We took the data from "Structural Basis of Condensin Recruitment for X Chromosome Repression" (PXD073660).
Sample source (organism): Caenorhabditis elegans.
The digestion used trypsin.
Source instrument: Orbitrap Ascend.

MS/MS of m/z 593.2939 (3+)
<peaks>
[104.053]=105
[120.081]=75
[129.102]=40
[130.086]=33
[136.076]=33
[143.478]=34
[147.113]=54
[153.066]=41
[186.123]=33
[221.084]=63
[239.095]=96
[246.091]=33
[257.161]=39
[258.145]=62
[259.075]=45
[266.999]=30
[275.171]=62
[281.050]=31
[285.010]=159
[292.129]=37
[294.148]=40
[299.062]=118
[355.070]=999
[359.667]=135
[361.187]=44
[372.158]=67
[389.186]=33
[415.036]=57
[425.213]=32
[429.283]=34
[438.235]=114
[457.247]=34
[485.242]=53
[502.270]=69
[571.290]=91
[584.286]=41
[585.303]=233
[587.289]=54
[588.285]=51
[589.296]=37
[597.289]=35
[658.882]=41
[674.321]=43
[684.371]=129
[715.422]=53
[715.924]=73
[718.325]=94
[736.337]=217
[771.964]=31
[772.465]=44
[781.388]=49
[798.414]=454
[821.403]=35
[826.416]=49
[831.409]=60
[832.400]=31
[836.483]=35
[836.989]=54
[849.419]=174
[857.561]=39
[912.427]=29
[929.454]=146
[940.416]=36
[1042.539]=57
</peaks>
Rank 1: QM[+15.9949]LISM[+15.9949]LMNVFYQK
Probability correct: 99%
PTMs: oxidation on M2 and oxidation on M6; Calculated monoisotopic mass: 1776.8613 Da; Precursor mass error: -0.8 ppm; Intensity explained: 52%; Organism: Caenorhabditis elegans; Neutral mass: 1776.860 Da
Fragment annotation:
immonium M: 104.053
immonium F: 120.081
y1-H2O+: 129.102
y1-NH3+: 130.086
immonium Y: 136.076
y1+: 147.113
int MN: 246.091
y2-H2O+: 257.161
y2-NH3+: 258.145
b2-NH3+: 259.075
y2+: 275.171
int YQ: 292.129
a3+: 361.187
b3-NH3+: 372.158
b3+: 389.186
y3+: 438.235
b4-NH3+: 485.242
b4+: 502.270
b5-H2O+: 571.290
y4+: 585.303
precursor-H2O+++: 587.289
b5+: 589.296
y5+: 684.371
b6-H2O+: 718.325
b6+: 736.337
y6-NH3+: 781.388
y6+: 798.414
b7-H2O+: 831.409
b7-NH3+: 832.400
b7+: 849.419
y7-NH3+: 912.427
y7+: 929.454
y8+: 1042.539